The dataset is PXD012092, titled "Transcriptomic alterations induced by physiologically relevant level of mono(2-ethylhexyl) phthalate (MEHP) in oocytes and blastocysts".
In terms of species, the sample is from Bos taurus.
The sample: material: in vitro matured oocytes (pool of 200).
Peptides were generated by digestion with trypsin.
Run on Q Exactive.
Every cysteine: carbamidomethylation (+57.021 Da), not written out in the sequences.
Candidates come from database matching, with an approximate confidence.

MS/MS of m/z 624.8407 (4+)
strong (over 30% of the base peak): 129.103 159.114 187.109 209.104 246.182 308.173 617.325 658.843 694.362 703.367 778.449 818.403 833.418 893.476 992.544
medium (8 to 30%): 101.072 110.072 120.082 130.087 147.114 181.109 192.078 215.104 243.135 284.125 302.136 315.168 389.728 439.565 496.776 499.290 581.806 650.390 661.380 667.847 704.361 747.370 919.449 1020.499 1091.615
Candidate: AHVGKPAPEFQATAVVDGAFKEVK
Confidence: 99%
Alternatives: none in contention
Formula: C114H178N30O33; Calculated monoisotopic mass: 2495.3173 Da; Matched intensity: 68%; Backbone bonds with an ion: 13 of 23; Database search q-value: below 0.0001; Observed mass: 2495.334 Da; Stretches of unproven order: A1-H2, G4-A7, P8-Q11, G18-A19, F20-E22
Matched peaks:
ion	m/z
Q immonium	101.072
H immonium	110.072
F immonium	120.082
y1-18	129.103
y1-17	130.087
y1	147.114
a2	181.109
int VD-28	187.109
b2	209.104
int VD	215.104
y2	246.182
b3	308.173
y7^2	389.728
y9^2	496.776
b11^2	581.806
b12^2	617.325
y5	650.390
b13-18^2	658.843
b7	661.380
b13^2	667.847
b14-18^2	694.362
b14^2	703.367
y7	778.449
y8	893.476
y9	992.544
y10	1091.615